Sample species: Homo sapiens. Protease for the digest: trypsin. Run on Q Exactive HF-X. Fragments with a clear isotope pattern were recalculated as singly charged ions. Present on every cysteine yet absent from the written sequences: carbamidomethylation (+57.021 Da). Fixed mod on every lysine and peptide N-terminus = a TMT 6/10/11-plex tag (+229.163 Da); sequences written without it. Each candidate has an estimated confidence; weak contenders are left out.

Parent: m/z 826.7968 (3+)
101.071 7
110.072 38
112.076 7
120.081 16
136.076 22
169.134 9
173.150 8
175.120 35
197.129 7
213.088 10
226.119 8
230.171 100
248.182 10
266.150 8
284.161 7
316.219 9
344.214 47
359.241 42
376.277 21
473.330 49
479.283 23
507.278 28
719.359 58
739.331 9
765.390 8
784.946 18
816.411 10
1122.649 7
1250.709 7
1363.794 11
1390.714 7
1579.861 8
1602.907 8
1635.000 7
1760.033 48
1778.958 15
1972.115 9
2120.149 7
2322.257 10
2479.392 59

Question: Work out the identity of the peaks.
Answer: [(101.071, "imm. Q"), (136.076, "imm. Y"), (169.134, "int PV-CO"), (175.120, "y_1"), (197.129, "int PV"), (213.088, "int PD"), (230.171, "intact tag"), (266.150, "int PVS-H2O"), (284.161, "int PVS"), (316.219, "a_1"), (344.214, "b_1"), (359.241, "y_3"), (479.283, "a_2"), (507.278, "b_2"), (719.359, "b_4"), (765.390, "y_7"), (816.411, "b_5"), (1122.649, "y_8"), (1250.709, "y_9"), (1363.794, "y_10"), (1760.033, "y_14"), (1972.115, "y_16"), (2120.149, "b_15")]

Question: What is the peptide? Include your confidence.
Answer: NYPDPVSIIQKYGADALR
ID confidence: secure, 99%